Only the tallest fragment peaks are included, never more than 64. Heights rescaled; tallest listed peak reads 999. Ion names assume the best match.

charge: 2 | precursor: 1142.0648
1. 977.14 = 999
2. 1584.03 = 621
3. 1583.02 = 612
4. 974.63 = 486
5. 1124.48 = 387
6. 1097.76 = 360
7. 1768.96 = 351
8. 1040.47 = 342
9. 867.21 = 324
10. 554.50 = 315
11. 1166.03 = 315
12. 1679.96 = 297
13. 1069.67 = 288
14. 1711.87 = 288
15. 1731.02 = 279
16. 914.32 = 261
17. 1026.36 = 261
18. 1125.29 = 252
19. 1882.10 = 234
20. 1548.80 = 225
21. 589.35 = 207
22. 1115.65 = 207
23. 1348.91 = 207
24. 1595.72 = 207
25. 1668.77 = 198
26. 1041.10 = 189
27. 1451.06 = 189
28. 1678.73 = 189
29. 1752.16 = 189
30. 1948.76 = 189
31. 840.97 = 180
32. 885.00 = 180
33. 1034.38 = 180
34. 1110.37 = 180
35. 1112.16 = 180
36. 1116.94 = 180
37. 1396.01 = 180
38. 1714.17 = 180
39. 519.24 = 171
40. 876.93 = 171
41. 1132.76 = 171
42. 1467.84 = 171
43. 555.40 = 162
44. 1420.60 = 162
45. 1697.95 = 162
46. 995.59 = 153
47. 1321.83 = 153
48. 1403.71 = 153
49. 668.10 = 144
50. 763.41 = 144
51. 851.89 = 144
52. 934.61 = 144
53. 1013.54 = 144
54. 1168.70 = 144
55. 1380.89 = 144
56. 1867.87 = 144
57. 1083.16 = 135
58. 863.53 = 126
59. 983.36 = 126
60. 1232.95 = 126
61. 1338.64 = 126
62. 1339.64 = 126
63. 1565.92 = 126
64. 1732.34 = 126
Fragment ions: y5 = 554.50, y12 = 1338.64, y13 +E = 1467.84, y14 +D = 1583.02, y15 +D = 1697.95, y16 +A = 1768.96, y16 2+ = 885.00, y17 +I = 1882.10, y18 2+ +A = 977.14, y12-NH3 = 1321.83, y14-NH3 = 1565.92, y15-H2O = 1679.96, b16-H2O = 1711.87, y12 iso1 = 1339.64, y14 iso1 = 1584.03
Sequences that fit: {"TNDAIADDEKNNTTLIHVNGK": "almost certain"}
Mods: none; Formula: C94H155N29O37; Intensity explained: 32%; Residues the ladder does not order: T1-D3, K10-I16, H17-K21

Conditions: The study covers Bathymodiolus thermophilus and Bathymodiolus azoricus. Sample details: material: gill tissue. For digestion, trypsin was used. The fragment scans are low resolution (about ±0.5 m/z).